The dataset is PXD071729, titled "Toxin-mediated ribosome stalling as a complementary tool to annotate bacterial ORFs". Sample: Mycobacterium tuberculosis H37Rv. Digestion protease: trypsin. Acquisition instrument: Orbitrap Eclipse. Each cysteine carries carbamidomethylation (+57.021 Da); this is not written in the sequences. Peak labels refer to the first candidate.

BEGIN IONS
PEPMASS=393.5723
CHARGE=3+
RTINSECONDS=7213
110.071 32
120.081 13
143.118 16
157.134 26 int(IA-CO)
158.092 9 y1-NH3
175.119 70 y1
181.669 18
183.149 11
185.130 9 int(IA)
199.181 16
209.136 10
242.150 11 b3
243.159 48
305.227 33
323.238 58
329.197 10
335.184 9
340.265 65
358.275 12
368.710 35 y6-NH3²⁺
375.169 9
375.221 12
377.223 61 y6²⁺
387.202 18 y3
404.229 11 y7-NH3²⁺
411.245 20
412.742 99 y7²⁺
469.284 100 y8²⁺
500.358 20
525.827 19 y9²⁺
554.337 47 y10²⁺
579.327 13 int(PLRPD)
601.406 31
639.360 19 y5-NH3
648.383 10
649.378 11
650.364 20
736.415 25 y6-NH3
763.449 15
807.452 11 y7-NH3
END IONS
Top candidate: AGLIAPLRPDR (confidence 99%)
Molecular formula: C52H91N17O14
Error: +1.6 ppm
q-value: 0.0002
Stretches of unproven order: P6-R8, P9-D10